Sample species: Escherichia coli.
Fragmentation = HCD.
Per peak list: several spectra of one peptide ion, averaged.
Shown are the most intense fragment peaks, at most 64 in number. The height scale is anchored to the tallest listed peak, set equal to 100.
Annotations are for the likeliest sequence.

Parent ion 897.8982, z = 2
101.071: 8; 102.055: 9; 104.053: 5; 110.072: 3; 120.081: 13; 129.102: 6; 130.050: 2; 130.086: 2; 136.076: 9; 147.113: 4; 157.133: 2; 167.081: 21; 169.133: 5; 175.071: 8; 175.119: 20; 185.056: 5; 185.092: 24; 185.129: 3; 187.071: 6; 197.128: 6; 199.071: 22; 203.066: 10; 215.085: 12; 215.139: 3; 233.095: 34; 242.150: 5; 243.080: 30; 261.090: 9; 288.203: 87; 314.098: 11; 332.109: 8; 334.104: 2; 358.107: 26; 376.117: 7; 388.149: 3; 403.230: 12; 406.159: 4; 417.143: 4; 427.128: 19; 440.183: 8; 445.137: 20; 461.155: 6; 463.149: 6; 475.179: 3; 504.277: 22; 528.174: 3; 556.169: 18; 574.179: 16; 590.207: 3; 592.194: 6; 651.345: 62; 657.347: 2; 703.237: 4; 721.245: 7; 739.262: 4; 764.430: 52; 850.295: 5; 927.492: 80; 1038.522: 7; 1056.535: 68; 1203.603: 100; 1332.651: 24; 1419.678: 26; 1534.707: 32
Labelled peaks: 102.055 is a1, 104.053 is M immonium, 120.081 is F immonium, 136.076 is Y immonium, 175.071 is internal-DS-CO, 175.119 is y1, 185.056 is internal-DS-H2O, 203.066 is internal-DS, 233.095 is a2, 243.080 is b2-H2O, 261.090 is b2, 288.203 is y2, 314.098 is internal-DSE-H2O, 332.109 is internal-DSE, 334.104 is internal-MDS, 358.107 is b3-H2O, 376.117 is b3, 388.149 is internal-EFE-H2O, 403.230 is y3, 406.159 is internal-EFE, 440.183 is internal-FEY, 445.137 is b4-H2O, 463.149 is b4, 504.277 is y4, 574.179 is b5-H2O, 592.194 is b5, 651.345 is y5, 721.245 is b6-H2O, 739.262 is b6, 764.430 is y6, 850.295 is b7-H2O, 927.492 is y7, 1038.522 is y8-H2O, 1056.535 is y8, 1203.603 is y9, 1332.651 is y10, 1419.678 is y11, 1534.707 is y12
Shortlist:
1. EMDSEFEYLFTDLR: 70%
2. EMDSEFEYIFTDLR: 30%